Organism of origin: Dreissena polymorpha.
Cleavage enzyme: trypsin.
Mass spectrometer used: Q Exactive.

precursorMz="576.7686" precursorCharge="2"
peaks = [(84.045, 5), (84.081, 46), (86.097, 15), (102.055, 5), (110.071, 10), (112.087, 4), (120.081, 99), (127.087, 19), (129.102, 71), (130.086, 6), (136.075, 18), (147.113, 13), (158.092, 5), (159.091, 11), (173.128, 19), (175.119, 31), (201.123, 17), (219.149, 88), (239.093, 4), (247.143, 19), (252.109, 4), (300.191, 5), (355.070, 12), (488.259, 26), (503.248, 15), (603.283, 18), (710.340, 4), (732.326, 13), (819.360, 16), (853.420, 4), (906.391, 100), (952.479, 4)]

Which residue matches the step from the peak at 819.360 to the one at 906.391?
The spacing comes out at 87.031. That corresponds to serine (S), residue mass 87.032.

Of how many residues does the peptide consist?
The peptide has 10 residues.

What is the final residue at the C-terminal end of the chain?
Arginine, written R.

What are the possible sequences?
* FVSSEDANQR	99%

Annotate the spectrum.
mz,ion
84.045,immonium E-H2O
102.055,immonium E
112.087,immonium R-NH3
120.081,immonium F
158.092,y1-NH3
175.119,y1
219.149,a2
247.143,b2
488.259,y4
603.283,y5
732.326,y6
819.360,y7
906.391,y8
Probable co-eluting peptide: SIVVHNPDGSK [z=2] - y1 147.113, b2 201.123, b3 300.191, y5 503.248, y8 853.420, y9 952.479